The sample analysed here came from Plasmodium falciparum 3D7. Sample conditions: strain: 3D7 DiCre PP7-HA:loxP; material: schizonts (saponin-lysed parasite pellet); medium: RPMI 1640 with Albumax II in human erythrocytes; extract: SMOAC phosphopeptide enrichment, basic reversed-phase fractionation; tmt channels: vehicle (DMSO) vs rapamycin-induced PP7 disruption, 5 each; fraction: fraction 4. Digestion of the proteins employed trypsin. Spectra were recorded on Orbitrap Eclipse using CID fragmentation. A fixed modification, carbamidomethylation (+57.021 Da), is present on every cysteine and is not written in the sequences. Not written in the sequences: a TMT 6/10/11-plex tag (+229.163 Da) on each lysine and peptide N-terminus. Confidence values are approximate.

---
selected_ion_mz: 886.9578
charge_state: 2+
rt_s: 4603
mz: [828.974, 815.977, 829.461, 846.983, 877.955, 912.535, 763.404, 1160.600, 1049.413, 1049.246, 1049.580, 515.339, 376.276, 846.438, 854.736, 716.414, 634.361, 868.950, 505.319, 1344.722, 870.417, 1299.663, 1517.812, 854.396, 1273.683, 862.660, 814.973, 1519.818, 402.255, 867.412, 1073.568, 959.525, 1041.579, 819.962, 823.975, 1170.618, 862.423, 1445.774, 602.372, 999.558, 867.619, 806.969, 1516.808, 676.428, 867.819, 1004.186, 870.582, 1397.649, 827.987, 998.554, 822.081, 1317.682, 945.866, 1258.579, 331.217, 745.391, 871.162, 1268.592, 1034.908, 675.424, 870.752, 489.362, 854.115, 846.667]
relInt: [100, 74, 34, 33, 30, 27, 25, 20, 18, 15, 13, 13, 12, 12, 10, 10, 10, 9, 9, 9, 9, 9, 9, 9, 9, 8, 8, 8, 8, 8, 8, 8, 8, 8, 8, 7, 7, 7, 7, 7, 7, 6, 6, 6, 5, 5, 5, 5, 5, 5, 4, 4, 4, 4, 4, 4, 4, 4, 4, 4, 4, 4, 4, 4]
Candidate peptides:
1. TALSNLT(ph)EEEK | very strong, 99%
Chemical formula: C67[13C]8H128N15[15N]2O29P
Monoisotopic mass: 1771.9011 Da
Matched intensity: 35%
Backbone bonds with an ion: 9 of 10
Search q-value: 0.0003
Protein: Uncharacterized protein (PF3D7_0710700, Q8IBY3)
Order taken from the database: L6-T7
Fragment matches: 331.22 [b1], 376.28 [y1], 402.26 [b2], 505.32 [y2], 515.34 [b3], 602.37 [b4], 634.36 [y3], 716.41 [b5], 745.39 [y4-H2O], 763.40 [y4], 846.44 [y5-H3PO4], 877.96 [p-H2O++], 912.54 [b7-H3PO4], 959.53 [y6-H3PO4], 1041.58 [b8-H3PO4], 1073.57 [y7-H3PO4], 1160.60 [y8-H3PO4], 1170.62 [b9-H3PO4], 1258.58 [y8], 1268.59 [b9], 1273.68 [y9-H3PO4], 1299.66 [b10-H3PO4], 1344.72 [y10-H3PO4], 1397.65 [b10]